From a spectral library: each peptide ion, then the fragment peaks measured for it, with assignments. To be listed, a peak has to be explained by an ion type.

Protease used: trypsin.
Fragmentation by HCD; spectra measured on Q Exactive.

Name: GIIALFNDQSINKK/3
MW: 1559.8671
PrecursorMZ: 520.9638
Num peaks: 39
120.081 63 imm. F
129.102 21 y1-H2O
130.086 10 y1-NH3
143.118 100 a2
147.113 14 y1
157.133 46 internal-IA-CO
171.113 29 b2
185.128 51 internal-IA
228.134 6 internal-IN
233.165 22 internal-LF-CO
243.145 7 internal-NK
261.159 8 internal-LF
262.118 8 internal-FN
275.207 9 y2
284.197 12 b3
298.212 9 internal-IIA
332.196 4 internal-ALF
355.233 4 b4
372.224 4 y3-NH3
377.145 7 internal-FND
389.250 16 y3
473.751 13 y8++
490.230 4 internal-LFND
502.334 7 y4
538.772 7 y9-NH3++
547.285 36 y9++
589.367 14 y5
603.827 23 y10++
639.345 20 y11++
695.888 6 y12++
696.386 6 y12++ isotope
700.399 8 y6-NH3
717.423 11 y6
832.451 15 y7
929.467 9 y8-NH3
946.495 30 y8
1076.536 7 y9-NH3
1093.563 28 y9
1206.646 6 y10
Confidence: 99%

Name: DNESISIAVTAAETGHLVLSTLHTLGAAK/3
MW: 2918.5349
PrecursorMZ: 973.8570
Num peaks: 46
201.123 18 y2-NH3
202.082 14 a2
212.066 15 b2-H2O
213.050 26 b2-NH3
230.077 90 b2
244.093 17 internal-NE
272.160 23 y3-NH3
331.124 16 a3
341.109 12 b3-H2O
342.093 32 b3-NH3
346.208 31 y4
359.119 58 b3
428.141 91 b4-H2O
429.125 19 b4-NH3
446.151 35 b4
459.292 21 y5
541.225 32 b5-H2O
560.339 29 y6
628.257 16 b6-H2O
697.398 24 y7
810.475 13 y8
910.006 17 y18++
911.524 13 y9
945.525 20 y19++
996.048 31 y20++
996.551 51 y20++ isotope
998.563 26 y10
1045.583 25 y21++
1046.085 50 y21++ isotope
1072.596 18 y22-NH3++
1081.100 56 y22++
1081.603 87 y22++ isotope
1111.645 33 y11
1137.646 16 y23++
1138.144 25 y23++ isotope
1181.160 58 y24++
1181.661 100 y24++ isotope
1210.719 31 y12
1237.709 13 y25++
1323.802 22 y13
1460.858 14 y14
1517.880 21 y15
1618.922 17 y16
1619.934 19 y16 isotope
1747.972 9 y17
1748.969 11 y17 isotope
Confidence: 99%

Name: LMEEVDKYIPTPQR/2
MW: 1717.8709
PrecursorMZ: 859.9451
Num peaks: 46
175.119 14 y1
217.137 35 a2
226.118 9 internal-PQ
231.097 3 internal-EE-CO
233.095 3 internal-ME-CO
241.082 4 internal-EE-H2O
244.129 7 internal-DK
245.131 28 b2
259.092 17 internal-EE
261.090 9 internal-ME
340.149 4 internal-EEV-H2O
343.198 2 internal-VDK
358.160 9 internal-EEV
374.174 16 b3
383.203 11 y3-NH3
390.132 11 internal-MEE
400.229 17 y3
473.188 4 internal-EEVD
475.222 4 a4
489.200 5 internal-MEEV
501.277 5 y4
503.216 21 b4
574.290 5 a5
580.321 6 y5-H2O
581.302 7 y5-NH3
598.330 100 y5
602.285 6 b5
673.357 5 y11++
711.413 36 y6
717.312 6 b6
728.876 3 y12-H2O++
737.879 11 y12++
803.398 9 y13++
845.407 5 b7
850.936 4 precursor-H2O++
874.477 47 y7
980.472 3 a8
990.456 7 b8-H2O
1002.572 29 y8
1008.470 16 b8
1100.581 3 y9-NH3
1117.599 45 y9
1121.552 11 b9
1216.667 17 y10
1345.714 8 y11
1474.750 15 y12
Confidence: 99%

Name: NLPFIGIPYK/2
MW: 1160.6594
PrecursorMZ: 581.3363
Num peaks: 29
84.081 5 imm. K-NH3
86.097 43 imm. L/I
87.056 3 a1
120.081 3 imm. F
129.102 6 y1-H2O
130.086 4 y1-NH3
136.076 5 imm. Y
147.113 12 y1
200.139 100 a2
217.133 26 internal-PF-CO
228.134 20 b2
233.128 6 internal-PY-CO
245.128 22 internal-PF
261.123 5 internal-PY
268.165 4 internal-GIP
310.176 6 y2
318.180 2 internal-FIG
325.187 2 b3
358.212 5 internal-LPF
389.219 3 y3-H2O
407.229 44 y3
415.234 17 internal-PFIG
467.773 11 y8++
520.313 2 y4
528.318 9 internal-PFIGI
577.335 10 y5
690.418 13 y6
837.484 8 y7
934.542 19 y8
Confidence: 99%

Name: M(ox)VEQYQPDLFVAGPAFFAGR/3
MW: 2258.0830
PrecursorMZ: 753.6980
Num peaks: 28
158.092 14 y1-NH3
169.097 14 internal-PA
175.119 36 y1
183.113 9 b2-CH4SO
185.092 9 internal-PD-CO
213.087 57 internal-PD
219.116 20 a2
226.118 17 internal-QP
228.134 13 internal-VAG
247.111 14 b2
292.129 12 internal-QY
303.177 9 y3
326.171 35 internal-PDL
376.153 14 b3
383.206 17 y7++
450.246 21 y4
504.211 23 b4
597.314 23 y5
667.274 22 b5
668.350 15 y6
765.403 70 y7
795.333 47 b6
822.424 100 y8
893.462 99 y9
992.531 33 y10
1007.414 19 b8
1120.497 20 b9
1139.603 16 y11
Confidence: 90%

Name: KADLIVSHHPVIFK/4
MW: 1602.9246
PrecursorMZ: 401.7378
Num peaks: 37
120.081 57 imm. F
129.102 90 y1-H2O
130.086 42 y1-NH3
147.113 62 y1
169.133 24 internal-PV-CO
183.113 13 b2-NH3
185.165 32 internal-IV-CO
197.128 34 internal-PV
213.159 15 internal-IV
225.098 81 internal-SH
235.118 15 internal-HP
275.125 27 internal-HH
276.170 14 y2-H2O
294.181 73 y2
297.155 22 b3-H2O
298.139 41 b3-NH3
300.155 13 internal-ADL
302.197 13 y5++
306.156 16 internal-VSH-H2O
310.212 21 internal-PVI
315.165 34 b3
324.166 22 internal-VSH
344.146 36 internal-SHH-H2O
362.157 42 internal-SHH
407.265 28 y3
410.239 20 b4-H2O
411.222 29 b4-NH3
428.250 100 b4
439.255 25 y7++
461.225 20 internal-VSHH
482.772 38 y8++
506.334 14 y4
513.340 26 a5
532.306 28 y9++
541.334 40 b5
603.390 62 y5
740.444 41 y6
Confidence: 99%